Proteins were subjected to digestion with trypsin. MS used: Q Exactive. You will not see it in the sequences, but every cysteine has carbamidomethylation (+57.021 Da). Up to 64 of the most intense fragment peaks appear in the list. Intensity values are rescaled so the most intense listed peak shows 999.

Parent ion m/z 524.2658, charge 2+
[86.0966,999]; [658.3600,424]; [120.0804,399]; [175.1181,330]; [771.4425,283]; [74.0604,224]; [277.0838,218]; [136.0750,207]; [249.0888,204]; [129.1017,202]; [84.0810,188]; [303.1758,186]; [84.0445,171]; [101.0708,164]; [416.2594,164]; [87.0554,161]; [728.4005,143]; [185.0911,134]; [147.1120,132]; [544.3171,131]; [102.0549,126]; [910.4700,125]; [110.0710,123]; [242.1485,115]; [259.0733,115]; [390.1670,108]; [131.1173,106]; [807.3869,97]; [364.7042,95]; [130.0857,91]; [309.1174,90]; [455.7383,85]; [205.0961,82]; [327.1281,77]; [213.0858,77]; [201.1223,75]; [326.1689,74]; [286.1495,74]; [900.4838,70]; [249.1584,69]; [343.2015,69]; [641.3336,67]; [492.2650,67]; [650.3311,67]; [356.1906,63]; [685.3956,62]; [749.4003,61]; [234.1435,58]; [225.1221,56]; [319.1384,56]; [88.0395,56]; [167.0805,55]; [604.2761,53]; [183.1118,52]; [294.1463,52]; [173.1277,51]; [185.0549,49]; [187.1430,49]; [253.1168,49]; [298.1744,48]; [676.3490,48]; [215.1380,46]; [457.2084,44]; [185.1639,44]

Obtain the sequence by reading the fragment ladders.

With a charge of 2+, the precursor at m/z 524.2658 amounts to 1046.517 Da as a neutral molecule.

y series (read from the C-terminus; start 19.018, water plus a proton):
y1 175.1181: +156.1003 = R
y2 303.1758: +128.0577 = Q
y3 416.2594: +113.0836 = L/I
y4 544.3171: +128.0577 = Q
y5 658.3600: +114.0429 = N
y6 771.4425: +113.0825 = L/I
y7 900.4838: +129.0413 = E
How far from the last y ion to MH+? 147.04 = M(+15.99)

b ladder as read from the N-terminus, with a proton (1.007) as the base:
b2 277.0838: +276.0765 = a gap (could be E + M(+15.99), in either order)
b3 390.1670: +113.0832 = L/I

We match the spectrum to M(ox)ELNQLQR, calculated mass 1046.518 Da. The ladders do not distinguish L from I.

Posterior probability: 0.99
Peak assignments: {"86.0966": "imm L/I", "658.3600": "y5", "175.1181": "y1", "771.4425": "y6", "277.0838": "b2", "249.0888": "a2", "303.1758": "y2", "84.0445": "imm E-H2O", "101.0708": "imm Q", "416.2594": "y3", "87.0554": "imm N", "544.3171": "y4", "102.0549": "imm E", "242.1485": "QL internal", "259.0733": "b2-H2O", "390.1670": "b3", "213.0858": "b2-CH4SO", "326.1689": "b3-CH4SO", "286.1495": "y2-NH3", "900.4838": "y7", "641.3336": "y5-NH3", "492.2650": "precursor-CH4SO²⁺", "356.1906": "LNQ internal"}